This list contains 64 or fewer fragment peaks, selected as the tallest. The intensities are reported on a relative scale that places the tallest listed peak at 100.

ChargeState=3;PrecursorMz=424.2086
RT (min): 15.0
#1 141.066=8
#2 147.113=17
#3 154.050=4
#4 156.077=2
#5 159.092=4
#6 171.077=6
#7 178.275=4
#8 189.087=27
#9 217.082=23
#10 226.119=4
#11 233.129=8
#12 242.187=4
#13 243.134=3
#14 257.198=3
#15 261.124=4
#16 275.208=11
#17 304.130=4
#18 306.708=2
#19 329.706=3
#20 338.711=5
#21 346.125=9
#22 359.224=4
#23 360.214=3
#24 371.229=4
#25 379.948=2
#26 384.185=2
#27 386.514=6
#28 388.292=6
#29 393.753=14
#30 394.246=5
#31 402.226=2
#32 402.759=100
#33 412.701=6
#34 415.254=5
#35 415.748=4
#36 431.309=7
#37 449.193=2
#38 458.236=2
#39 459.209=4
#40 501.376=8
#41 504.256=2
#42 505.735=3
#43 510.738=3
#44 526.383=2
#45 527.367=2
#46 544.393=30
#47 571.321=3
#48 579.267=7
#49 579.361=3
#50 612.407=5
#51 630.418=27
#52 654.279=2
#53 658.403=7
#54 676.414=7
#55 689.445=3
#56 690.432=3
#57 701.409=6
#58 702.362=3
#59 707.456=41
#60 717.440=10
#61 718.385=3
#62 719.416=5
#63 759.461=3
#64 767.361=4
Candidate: LHRC[Carbamidomethyl]EAWGNK
Confidence in the match: 0.90
Molecular formula: C54H83N19O15S | Theoretical neutral mass: 1269.6037 Da | Share of listed intensity explained: 9% | Bond coverage: 5 of 9 | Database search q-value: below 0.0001 | Measured neutral mass: 1269.604 Da
Interpreted peaks:
#1 141.066=8 <none>
#2 147.113=17 <y1>
#3 154.050=4 <none>
#4 156.077=2 <none>
#5 159.092=4 <imm W>
#6 171.077=6 <none>
#7 178.275=4 <none>
#8 189.087=27 <none>
#9 217.082=23 <none>
#10 226.119=4 <none>
#11 233.129=8 <none>
#12 242.187=4 <none>
#13 243.134=3 <none>
#14 257.198=3 <none>
#15 261.124=4 <none>
#16 275.208=11 <none>
#17 304.130=4 <none>
#18 306.708=2 <none>
#19 329.706=3 <none>
#20 338.711=5 <none>
#21 346.125=9 <none>
#22 359.224=4 <none>
#23 360.214=3 <none>
#24 371.229=4 <none>
#25 379.948=2 <none>
#26 384.185=2 <b6(2+)>
#27 386.514=6 <y9(3+)>
#28 388.292=6 <none>
#29 393.753=14 <none>
#30 394.246=5 <none>
#31 402.226=2 <none>
#32 402.759=100 <none>
#33 412.701=6 <none>
#34 415.254=5 <none>
#35 415.748=4 <none>
#36 431.309=7 <none>
#37 449.193=2 <none>
#38 458.236=2 <none>
#39 459.209=4 <none>
#40 501.376=8 <none>
#41 504.256=2 <y4>
#42 505.735=3 <b8(2+)>
#43 510.738=3 <y8(2+)>
#44 526.383=2 <none>
#45 527.367=2 <none>
#46 544.393=30 <none>
#47 571.321=3 <none>
#48 579.267=7 <y9(2+)>
#49 579.361=3 <none>
#50 612.407=5 <none>
#51 630.418=27 <none>
#52 654.279=2 <none>
#53 658.403=7 <none>
#54 676.414=7 <none>
#55 689.445=3 <none>
#56 690.432=3 <none>
#57 701.409=6 <none>
#58 702.362=3 <none>
#59 707.456=41 <none>
#60 717.440=10 <none>
#61 718.385=3 <none>
#62 719.416=5 <none>
#63 759.461=3 <none>
#64 767.361=4 <b6>

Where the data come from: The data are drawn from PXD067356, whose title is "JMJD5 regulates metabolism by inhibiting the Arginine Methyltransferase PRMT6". Species in the dataset: Homo sapiens and Mus musculus. Sample details: genotype: JMJD5 catalytically dead mutant. The digestion used trypsin. Spectra were recorded on Orbitrap Fusion Lumos using HCD fragmentation.